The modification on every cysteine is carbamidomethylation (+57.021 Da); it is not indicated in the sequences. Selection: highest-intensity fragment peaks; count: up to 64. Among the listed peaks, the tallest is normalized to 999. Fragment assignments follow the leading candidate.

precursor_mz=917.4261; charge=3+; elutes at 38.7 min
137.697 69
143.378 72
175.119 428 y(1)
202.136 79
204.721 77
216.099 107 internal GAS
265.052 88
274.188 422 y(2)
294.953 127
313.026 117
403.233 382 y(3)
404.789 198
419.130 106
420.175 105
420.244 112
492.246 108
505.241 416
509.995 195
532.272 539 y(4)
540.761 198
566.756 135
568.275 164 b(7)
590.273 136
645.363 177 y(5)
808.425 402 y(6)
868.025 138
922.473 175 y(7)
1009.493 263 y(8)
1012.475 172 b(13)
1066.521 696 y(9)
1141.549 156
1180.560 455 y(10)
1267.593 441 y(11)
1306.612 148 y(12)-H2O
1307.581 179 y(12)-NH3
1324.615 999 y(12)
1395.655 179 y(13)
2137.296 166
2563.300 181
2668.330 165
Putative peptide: TSPGPGASASAGAGAGASAGSNGSNYLEEVR
Certainty: 0.99
Mass error: +0.9 ppm
Share of listed intensity explained: 67%
Species: Homo sapiens

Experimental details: Species: Homo sapiens. The data were collected using HCD fragmentation.